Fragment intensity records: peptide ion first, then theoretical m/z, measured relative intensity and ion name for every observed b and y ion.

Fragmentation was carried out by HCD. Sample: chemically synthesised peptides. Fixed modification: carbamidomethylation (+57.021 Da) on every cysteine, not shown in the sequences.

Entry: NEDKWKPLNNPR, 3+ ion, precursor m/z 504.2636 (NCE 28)
244.093,25 b2
355.701,100 y6²⁺
359.120,17 b3
419.748,17 y7²⁺
487.215,8 b4
500.258,42 y4
512.788,33 y8²⁺
576.835,33 y9²⁺
613.342,25 y5
634.349,92 y10²⁺
673.294,17 b5
698.870,25 y11²⁺
710.394,100 y6
801.389,8 b6

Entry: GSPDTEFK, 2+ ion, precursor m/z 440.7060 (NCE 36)
145.061,33 b2
147.113,42 y1
294.181,100 y2
368.679,43 y6²⁺
423.224,11 y3
524.271,50 y4
639.298,78 y5
736.351,26 y6

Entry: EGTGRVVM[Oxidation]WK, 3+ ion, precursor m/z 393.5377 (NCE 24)
147.113,6 y1
187.071,1 b2
290.152,3 y4²⁺
333.192,12 y2
339.686,1 y5²⁺
417.736,13 y6²⁺
446.247,100 y7²⁺
480.228,37 y3
496.771,36 y8²⁺
525.282,32 y9²⁺
579.296,21 y4
678.364,4 y5

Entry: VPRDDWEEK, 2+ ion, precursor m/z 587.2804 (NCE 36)
147.113,56 y1
276.155,32 y2
353.230,3 b3
405.198,4 y3
449.706,2 b7²⁺
468.257,11 b4
537.746,21 y8²⁺
583.283,100 b5
591.277,12 y4
769.363,48 b6
821.331,3 y6
898.405,82 b7
1027.448,33 b8
1074.485,10 y8

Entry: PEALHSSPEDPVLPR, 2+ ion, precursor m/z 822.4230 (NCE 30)
175.119,2 y1
227.103,6 b2
272.172,10 y2
298.140,22 b3
385.256,3 y3
411.224,10 b4
548.283,24 b5
581.377,100 y5
617.315,24 y11²⁺
635.315,10 b6
673.857,4 y12²⁺
696.404,4 y6
709.375,10 y13²⁺
722.347,12 b7
773.897,4 y14²⁺
922.499,29 y8
948.442,2 b9
1009.531,25 y9
1063.469,35 b10
1096.563,44 y10
1233.622,25 y11
1259.590,2 b12
1346.706,2 y12
1372.674,4 b13